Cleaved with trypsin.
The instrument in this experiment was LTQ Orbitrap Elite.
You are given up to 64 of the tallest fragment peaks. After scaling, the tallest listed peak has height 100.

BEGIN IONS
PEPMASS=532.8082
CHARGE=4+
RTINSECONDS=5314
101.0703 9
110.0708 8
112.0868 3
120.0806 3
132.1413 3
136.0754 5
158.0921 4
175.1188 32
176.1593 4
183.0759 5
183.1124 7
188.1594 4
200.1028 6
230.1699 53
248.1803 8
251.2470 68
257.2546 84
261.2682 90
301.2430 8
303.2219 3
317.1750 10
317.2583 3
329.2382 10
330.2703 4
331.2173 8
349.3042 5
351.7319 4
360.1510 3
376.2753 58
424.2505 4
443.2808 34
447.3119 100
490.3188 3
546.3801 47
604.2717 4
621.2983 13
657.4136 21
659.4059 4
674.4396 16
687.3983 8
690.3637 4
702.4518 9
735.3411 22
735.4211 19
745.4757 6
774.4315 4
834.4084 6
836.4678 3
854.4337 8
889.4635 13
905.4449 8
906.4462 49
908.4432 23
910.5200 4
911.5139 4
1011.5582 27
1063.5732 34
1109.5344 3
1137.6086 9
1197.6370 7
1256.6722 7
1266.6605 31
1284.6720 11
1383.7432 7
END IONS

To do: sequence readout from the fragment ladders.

The precursor is at m/z 532.8082, its charge is 4+, and its neutral mass is 2127.204 Da.

Start at 19.018 (water plus a proton) and follow the y series from the C-terminus:
y1 376.2753: +357.2575 = K(+229.16)
y2 447.3119: +71.0366 = A
y3 546.3801: +99.0682 = V
y4 674.4396: +128.0595 = Q
y5 745.4757: +71.0361 = A
Between the last y ion and the whole peptide (MH+): 1382.74 = a gap (residues unknown)

b ions read from the N-terminal end; the starting point is a proton (1.007):
b2 702.4518: +701.4445 = a mass that would fit D + K(+229.16), after taking off the terminal +229.16
b ion 1011.5582: +309.1064 = a gap (residues unknown)
b ion 1197.6370: +186.0788 = W
b ion 1284.6720: +87.0350 = S
b ion 1383.7432: +99.0712 = V

Combined: <gap 701.4445><gap 309.1064>WSVAQVAK[TMT6plex]. These steps give only the mass of each gap.

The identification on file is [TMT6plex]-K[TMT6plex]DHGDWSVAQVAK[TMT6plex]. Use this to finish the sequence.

[TMT6plex]-K[TMT6plex]D weighs 701.448, for the gap of 701.4445.
HGD weighs 309.107, for the gap of 309.1064.
Its calculated mass is 2127.205 Da, and the precursor gives 2127.204.

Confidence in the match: near certain, 99%
Peaks accounted for:
| m/z | ion |
|---|---|
| 376.2753 | y1+ |
| 447.3119 | y2+ |
| 546.3801 | y3+ |
| 674.4396 | y4+ |
| 745.4757 | y5+ |
| 702.4518 | b2+ |
| 351.7319 | b2++ |
| 1011.5582 | b5+ |
| 1197.6370 | b6+ |
| 1284.6720 | b7+ |
| 1383.7432 | b8+ |
| 657.4136 | y4-NH3+ |
| 1266.6605 | b7-H2O+ |
| 1256.6722 | a7+ |
| 101.0703 | Q immonium |
| 110.0708 | H immonium |
| 230.1699 | intact tag |